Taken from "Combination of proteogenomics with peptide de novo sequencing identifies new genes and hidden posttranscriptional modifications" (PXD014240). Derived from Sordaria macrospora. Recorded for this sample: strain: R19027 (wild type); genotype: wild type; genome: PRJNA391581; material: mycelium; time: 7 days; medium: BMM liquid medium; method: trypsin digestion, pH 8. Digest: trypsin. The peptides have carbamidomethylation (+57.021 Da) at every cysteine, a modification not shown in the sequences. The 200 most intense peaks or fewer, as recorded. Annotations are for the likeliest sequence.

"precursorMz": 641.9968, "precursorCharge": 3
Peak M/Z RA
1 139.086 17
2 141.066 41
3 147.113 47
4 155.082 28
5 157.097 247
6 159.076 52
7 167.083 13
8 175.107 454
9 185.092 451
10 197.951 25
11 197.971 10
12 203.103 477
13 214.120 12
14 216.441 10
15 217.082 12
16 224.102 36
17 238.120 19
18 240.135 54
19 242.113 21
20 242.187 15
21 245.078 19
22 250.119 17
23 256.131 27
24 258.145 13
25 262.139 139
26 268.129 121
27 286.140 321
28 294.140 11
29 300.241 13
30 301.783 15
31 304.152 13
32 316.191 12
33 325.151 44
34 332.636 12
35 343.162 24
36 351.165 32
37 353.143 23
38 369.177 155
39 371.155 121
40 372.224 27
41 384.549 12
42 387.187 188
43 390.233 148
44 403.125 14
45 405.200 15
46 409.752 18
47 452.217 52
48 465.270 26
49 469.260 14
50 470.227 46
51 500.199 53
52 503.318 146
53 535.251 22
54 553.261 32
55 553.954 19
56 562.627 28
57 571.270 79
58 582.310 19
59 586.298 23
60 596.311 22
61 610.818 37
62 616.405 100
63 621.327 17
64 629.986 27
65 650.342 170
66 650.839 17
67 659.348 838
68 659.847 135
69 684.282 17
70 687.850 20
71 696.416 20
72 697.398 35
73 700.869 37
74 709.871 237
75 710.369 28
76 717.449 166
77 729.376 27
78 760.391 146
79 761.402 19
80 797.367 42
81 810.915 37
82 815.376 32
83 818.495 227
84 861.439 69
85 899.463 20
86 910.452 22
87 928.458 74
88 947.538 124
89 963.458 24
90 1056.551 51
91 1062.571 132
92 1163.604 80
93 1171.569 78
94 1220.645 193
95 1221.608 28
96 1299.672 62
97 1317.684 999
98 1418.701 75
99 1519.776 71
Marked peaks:
ion	m/z
int GT-H2O	141.066
y1	147.113
int PG	155.082
int GT	159.076
a2	175.107
b2-H2O	185.092
b2	203.103
int TD	217.082
int TPG-H2O	238.120
int LK	242.187
int DE	245.078
int TPG	256.131
y2	262.139
b3-H2O	286.140
b3	304.152
int PGTD	371.155
y3-H2O	372.224
b4-H2O	387.187
y3	390.233
b4	405.200
y7 2+	409.752
y8-H2O 2+	465.270
int PGTDE	500.199
y4	503.318
y10 2+	582.310
y11 2+	610.818
y5	616.405
y12-H2O 2+	650.342
y12-H2O 2+ 13C	650.839
y12 2+	659.348
y12 2+ 13C	659.847
y13-H2O 2+	700.869
y13 2+	709.871
y13 2+ 13C	710.369
y6	717.449
y14 2+	760.391
y15 2+	810.915
y7	818.495
y16 2+	861.439
y8	947.538
y9	1062.571
y10	1163.604
y11	1220.645
y12-H2O	1299.672
y12	1317.684
y14	1519.776
Candidate peptides: {"TTTTTTPGTDETTLLKDK": "confident, 99%"}
Chemical formula: C80H138N20O34 | Error: +0.1 ppm | Explained intensity: 78% | Protein's organism: Sordaria macrospora | Residues the ladder does not order: none